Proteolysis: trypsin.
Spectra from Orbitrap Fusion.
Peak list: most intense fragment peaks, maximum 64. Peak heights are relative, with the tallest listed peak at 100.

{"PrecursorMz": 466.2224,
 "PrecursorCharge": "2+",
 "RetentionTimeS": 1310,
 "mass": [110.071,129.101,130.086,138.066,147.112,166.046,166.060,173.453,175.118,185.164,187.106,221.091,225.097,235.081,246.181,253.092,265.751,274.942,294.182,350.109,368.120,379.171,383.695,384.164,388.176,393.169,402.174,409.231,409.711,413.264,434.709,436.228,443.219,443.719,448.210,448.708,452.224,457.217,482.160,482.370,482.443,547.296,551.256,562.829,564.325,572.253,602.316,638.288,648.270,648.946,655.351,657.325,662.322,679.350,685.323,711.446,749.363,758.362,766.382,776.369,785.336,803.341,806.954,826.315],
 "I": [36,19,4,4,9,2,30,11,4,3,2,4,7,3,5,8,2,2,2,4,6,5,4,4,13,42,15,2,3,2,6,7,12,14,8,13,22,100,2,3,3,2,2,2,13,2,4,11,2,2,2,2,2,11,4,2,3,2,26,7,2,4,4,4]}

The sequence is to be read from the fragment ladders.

Charge 2+ and m/z 466.2224 put the neutral mass of the precursor at 930.430 Da.

Take water plus a proton (19.018) as the start and read the y series from the C-terminus:
y1 147.112: +128.094 = K
y(n) 564.325: +417.213 = an unresolved gap
y(n) 679.350: +115.025 = D
y(n) 766.382: +87.032 = S
Intact peptide (MH+) less the final y ion: 165.06 = H with the terminal +27.99

b ladder, starting at 1.007 for a proton, read from the N-terminus:
b1 166.060: +165.053 = H with the terminal +27.99
b2 253.092: +87.032 = S
b3 368.120: +115.028 = D
b4 482.160: +114.040 = N
b6 785.336: +303.176 = possibly F + R
What remains between the final b ion and the whole peptide (MH+, less water)? 128.09 = K

Sequence with mass gaps: (fo)-HSDN{303.176}K.

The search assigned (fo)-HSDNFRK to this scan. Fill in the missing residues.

303.176 Da is FR, whose residues add up to 303.170.
Total: 930.431 Da calculated, 930.430 Da from the precursor.

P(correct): 0.85
Peak annotations: 110.07 Imm-H | 129.10 y1-H2O+ | 130.09 y1-NH3+ | 138.07 a1+ | 147.11 y1+ | 166.06 b1+ | 225.10 a2+ | 235.08 b2-H2O+ | 253.09 b2+ | 350.11 b3-H2O+ | 368.12 b3+ | 383.70 y6++ | 384.16 b6-H2O++ | 393.17 b6++ | 457.22 parent-H2O++ | 482.16 b4+ | 547.30 y4-NH3+ | 564.33 y4+ | 662.32 y5-NH3+ | 679.35 y5+ | 749.36 y6-NH3+ | 766.38 y6+ | 785.34 b6+